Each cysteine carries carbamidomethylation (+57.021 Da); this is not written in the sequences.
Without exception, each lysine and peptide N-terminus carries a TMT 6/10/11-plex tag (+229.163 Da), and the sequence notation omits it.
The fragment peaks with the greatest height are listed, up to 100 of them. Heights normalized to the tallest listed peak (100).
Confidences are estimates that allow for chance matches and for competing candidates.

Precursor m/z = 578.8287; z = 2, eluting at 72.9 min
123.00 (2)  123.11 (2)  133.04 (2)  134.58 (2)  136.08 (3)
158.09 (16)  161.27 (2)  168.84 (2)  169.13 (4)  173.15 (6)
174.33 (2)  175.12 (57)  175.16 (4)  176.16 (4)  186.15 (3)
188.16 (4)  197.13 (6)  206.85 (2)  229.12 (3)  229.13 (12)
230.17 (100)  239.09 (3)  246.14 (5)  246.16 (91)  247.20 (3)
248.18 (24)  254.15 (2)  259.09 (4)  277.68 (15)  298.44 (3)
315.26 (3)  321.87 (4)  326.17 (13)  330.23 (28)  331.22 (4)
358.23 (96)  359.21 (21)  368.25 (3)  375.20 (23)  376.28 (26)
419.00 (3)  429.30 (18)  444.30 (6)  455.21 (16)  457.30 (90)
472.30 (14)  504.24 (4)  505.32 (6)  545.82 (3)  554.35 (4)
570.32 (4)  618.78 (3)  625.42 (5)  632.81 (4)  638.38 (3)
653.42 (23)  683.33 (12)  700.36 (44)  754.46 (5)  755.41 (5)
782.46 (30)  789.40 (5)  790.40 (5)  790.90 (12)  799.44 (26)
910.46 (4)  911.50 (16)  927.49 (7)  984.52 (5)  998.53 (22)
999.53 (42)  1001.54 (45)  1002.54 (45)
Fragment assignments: 175.12 [y1] | 246.16 [y2] | 375.20 [y3] | 504.24 [y4] | 700.36 [y6] | 799.44 [y7] | 358.23 [b1] | 457.30 [b2] | 554.35 [b3] | 653.42 [b4] | 782.46 [b5] | 911.50 [b6] | 158.09 [y1-17] | 229.13 [y2-17] | 683.33 [y6-17] | 330.23 [a1] | 429.30 [a2] | 625.42 [a4] | 754.46 [a5] | 570.32 [precursor-17^2] | 169.13 [VP-28 internal] | 197.13 [VP internal] | 229.12 [VE internal] | 259.09 [EE internal] | 326.17 [PVE internal] | 455.21 [PVEE internal] | 230.17 [tag ion]
Top hit: QVPVEEAR
P(correct): 99%
Chemical formula: C47[13C]4H86N13[15N]O16
Theoretical neutral mass: 1155.6451 Da
Precursor error: -1.9 ppm
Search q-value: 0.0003
Protein: Ras-related protein Ral-B (RALB, P11234)
Protein positions: 137-144
Taxon: Homo sapiens
Precursor neutral mass: 1155.643 Da
Stretches of unproven order: none

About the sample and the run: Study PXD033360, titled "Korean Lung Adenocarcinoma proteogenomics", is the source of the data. The sample is from Homo sapiens. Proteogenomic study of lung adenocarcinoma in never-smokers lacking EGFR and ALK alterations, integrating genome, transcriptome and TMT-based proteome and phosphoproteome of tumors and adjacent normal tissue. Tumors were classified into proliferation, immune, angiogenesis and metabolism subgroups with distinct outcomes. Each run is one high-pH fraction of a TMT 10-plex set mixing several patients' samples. Proteins were digested with trypsin. Mass spectrometer: Q Exactive. Fragmentation method: HCD.